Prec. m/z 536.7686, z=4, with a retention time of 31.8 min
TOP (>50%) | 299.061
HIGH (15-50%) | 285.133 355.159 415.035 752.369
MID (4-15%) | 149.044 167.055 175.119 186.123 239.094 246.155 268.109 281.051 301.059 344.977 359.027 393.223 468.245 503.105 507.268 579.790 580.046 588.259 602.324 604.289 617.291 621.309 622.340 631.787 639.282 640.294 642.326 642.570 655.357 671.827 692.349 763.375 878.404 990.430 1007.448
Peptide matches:
#1 FHPEQIISGKEDAANNFAR (confidence 90%)
#2 FHPEQLISGKEDAANNFAR (confidence 10%)
Matched intensity: 42% | Measured neutral mass: 2143.045 Da
Marked peaks (first sequence):
175.119 → y1
246.155 → y2
285.133 → b2
355.159 → int. PEQ
393.223 → y3
468.245 → int. PEQI
507.268 → y4
604.289 → y5-NH3
621.309 → y5
631.787 → y12-NH3++
639.282 → b5
640.294 → y12++
692.349 → y6
752.369 → b6
763.375 → y7
878.404 → y8
990.430 → y9-NH3
1007.448 → y9

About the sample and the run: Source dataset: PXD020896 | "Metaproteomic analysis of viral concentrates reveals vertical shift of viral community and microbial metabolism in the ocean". Sample conditions: organism: marine metagenome; material: seawater viral concentrate; extract: exoproteins 10 kDa to 0.2 µm, TCA/acetone precipitated. The digestion used trypsin. Spectra were acquired by HCD fragmentation; the instrument was Q Exactive.